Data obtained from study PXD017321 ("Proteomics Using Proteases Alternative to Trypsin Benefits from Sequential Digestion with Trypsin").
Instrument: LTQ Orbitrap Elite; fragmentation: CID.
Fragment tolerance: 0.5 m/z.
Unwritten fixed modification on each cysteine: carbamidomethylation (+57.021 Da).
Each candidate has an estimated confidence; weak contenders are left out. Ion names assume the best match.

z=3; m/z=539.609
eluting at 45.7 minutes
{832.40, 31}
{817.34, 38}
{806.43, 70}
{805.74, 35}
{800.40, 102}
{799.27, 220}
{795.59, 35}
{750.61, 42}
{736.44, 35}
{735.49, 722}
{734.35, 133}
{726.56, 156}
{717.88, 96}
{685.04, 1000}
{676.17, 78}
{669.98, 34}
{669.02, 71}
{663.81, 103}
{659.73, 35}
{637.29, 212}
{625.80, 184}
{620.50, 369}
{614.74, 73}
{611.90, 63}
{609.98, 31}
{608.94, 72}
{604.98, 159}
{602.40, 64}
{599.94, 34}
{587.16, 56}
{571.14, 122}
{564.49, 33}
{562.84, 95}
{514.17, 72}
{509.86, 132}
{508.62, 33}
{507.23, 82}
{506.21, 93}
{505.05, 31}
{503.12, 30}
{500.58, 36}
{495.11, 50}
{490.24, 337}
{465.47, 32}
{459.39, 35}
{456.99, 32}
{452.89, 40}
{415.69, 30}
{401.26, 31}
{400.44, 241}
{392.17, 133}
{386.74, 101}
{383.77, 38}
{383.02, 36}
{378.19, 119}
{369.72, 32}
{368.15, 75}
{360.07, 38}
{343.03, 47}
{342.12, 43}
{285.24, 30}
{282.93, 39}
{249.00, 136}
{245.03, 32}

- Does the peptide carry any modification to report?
  Negative.

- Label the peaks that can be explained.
  685.04 -> b_13(2+), 735.49 -> b_14(2+), 620.50 -> b_12(2+), 726.56 -> b_14-H2O(2+), 249.00 -> y_2, 571.14 -> b_11(2+), 378.19 -> y_3, 506.21 -> b_10(2+), 587.16 -> b_6, 817.34 -> y_7

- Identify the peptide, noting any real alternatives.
  KSKGVSNVPNEVETE
Estimated probability: 99%
Alternatives: n/a

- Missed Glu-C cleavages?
  The peptide has 2, after E11 and E13.

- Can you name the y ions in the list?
  y2, y3 and y7.

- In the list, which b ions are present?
  b6, b10, b11, b12, b13 and b14.